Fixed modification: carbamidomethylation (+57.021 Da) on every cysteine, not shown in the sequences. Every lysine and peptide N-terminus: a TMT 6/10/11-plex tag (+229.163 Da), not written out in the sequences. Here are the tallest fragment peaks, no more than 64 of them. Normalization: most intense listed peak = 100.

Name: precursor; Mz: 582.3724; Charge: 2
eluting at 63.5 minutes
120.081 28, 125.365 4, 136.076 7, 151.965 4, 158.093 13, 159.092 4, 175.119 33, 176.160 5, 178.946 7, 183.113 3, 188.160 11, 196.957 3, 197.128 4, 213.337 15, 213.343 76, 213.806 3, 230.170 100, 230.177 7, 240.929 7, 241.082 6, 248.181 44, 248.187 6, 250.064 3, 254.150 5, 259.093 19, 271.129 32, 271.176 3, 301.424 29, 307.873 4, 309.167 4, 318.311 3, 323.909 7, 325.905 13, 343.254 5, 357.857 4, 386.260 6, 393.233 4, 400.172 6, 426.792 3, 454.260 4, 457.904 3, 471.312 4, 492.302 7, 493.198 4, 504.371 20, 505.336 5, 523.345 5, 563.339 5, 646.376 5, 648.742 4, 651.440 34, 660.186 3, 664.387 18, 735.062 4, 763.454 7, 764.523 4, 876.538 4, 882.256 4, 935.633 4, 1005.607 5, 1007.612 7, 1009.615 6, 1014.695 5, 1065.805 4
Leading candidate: YVATVLLR, probability 99%
Mods: only the fixed ones
Share of listed intensity explained: 30%
Cleavages seen: 7 of 7
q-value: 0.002
Protein match: URB2 ribosome biogenesis 2 homolog (S. cerevisiae) (Urb2, E9Q7L1)
Species: Mus musculus
Observed mass: 1162.730 Da
What each peak is: {"whole tag": 230.170, "y_1": 175.119, "b_4": 664.387, "y_1-NH3": 158.093, "b_5": 763.454, "b_2": 492.302, "imm. Y": 136.076, "y_7²⁺": 386.260, "b_4-H2O": 646.376, "b_3": 563.339, "b_6": 876.538, "b_1": 393.233, "y_2-NH3": 271.176}

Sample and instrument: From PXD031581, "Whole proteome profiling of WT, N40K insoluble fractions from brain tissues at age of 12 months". Source organism: Mus musculus. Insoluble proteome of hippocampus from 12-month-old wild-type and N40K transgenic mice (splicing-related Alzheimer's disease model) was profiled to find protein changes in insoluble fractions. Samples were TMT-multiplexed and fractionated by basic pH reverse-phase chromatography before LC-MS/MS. The sample: run type: fraction series; material: hippocampus; time: 12 months of age; extract: RIPA-insoluble fraction (8 M urea, 2% SDS); tmt mix: wild type and N40K transgenic; fraction: 33. The sample was digested using trypsin. The measurements used Q Exactive HF as the mass spectrometer and HCD for fragmentation.